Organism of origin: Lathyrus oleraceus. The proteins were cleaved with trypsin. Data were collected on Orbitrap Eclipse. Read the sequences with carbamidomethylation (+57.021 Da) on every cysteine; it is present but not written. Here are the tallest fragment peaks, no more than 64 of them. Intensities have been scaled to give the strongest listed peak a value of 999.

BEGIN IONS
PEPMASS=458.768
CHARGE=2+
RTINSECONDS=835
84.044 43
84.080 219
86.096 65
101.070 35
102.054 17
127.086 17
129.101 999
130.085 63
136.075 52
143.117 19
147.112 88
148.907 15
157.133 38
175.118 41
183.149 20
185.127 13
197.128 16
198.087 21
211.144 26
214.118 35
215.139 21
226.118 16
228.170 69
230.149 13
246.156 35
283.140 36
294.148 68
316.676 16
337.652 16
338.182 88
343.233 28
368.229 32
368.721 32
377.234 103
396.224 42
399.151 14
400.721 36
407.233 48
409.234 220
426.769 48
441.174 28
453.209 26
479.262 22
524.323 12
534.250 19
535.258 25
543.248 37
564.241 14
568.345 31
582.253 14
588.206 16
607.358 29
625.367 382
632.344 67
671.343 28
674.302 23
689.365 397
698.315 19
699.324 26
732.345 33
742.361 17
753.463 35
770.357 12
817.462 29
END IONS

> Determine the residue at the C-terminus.
Lysine [K].

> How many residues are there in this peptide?
Residues: 8.

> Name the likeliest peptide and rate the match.
  VKGPQLM[Oxidation]K: 99%

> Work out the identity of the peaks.
84.044 imm Q-NH3; 84.080 imm K-NH3; 86.096 imm L/I; 101.070 imm Q; 129.101 y1-H2O; 130.085 y1-NH3; 147.112 y1; 211.144 b2-NH3; 228.170 b2; 230.149 y2-CH4SO; 283.140 internal GPQ; 294.148 y2; 316.676 y5 2+; 343.233 y3-CH4SO; 377.234 y7-CH4SO 2+; 396.224 internal GPQL; 400.721 y7-NH3 2+; 407.233 y3; 409.234 y7 2+; 426.769 prec-CH4SO 2+; 568.345 y5-CH4SO; 625.367 y6-CH4SO; 632.344 y5; 689.365 y6; 753.463 y7-CH4SO; 817.462 y7

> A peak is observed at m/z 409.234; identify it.
It is y7 2+ at m/z 409.234: the last 7 residues (KGPQLMK), charge 2+.

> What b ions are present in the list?
b2.

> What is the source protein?
Acyl-activating enzyme 16 (KIW84_052949, A0A9D5AI35, Pisum sativum), residues 529 to 536.

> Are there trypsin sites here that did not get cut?
The count is 1, after K2.